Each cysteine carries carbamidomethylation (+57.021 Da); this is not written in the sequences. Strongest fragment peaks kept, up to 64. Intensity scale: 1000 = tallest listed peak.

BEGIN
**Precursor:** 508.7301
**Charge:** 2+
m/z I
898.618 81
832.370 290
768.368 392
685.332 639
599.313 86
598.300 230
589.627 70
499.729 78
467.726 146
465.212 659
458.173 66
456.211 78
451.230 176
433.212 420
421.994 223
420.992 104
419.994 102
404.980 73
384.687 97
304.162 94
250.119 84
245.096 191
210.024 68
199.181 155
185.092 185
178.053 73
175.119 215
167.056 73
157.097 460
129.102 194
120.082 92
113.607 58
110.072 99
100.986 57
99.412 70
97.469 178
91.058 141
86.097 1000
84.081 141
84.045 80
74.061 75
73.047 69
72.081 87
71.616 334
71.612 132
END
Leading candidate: SPM(ox)SFFER (confidence 0.99)
Precursor error: +2.3 ppm
From protein: Multidrug resistance-associated protein 1 (ABCC1, P33527)
Residues: 1059-1066
Precursor neutral mass: 1015.446 Da
Order not fixed by the main ion series: none
Peak identities: 175.119 is y1, 304.162 is y2, 451.230 is y3, 598.300 is y4, 685.332 is y5, 832.370 is y6, 465.212 is y7++, 185.092 is b2, 768.368 is y6-CH4SO, 433.212 is y7-CH4SO++, 456.211 is y7-H2O++, 157.097 is a2, 499.729 is precursor-H2O++, 245.096 is int(PM(ox)), 84.045 is E-H2O immonium, 120.082 is F immonium, 599.313 is y4 13C

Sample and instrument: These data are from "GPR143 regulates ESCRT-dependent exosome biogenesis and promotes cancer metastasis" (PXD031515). The sample was obtained from Homo sapiens. The instrument used was Q Exactive.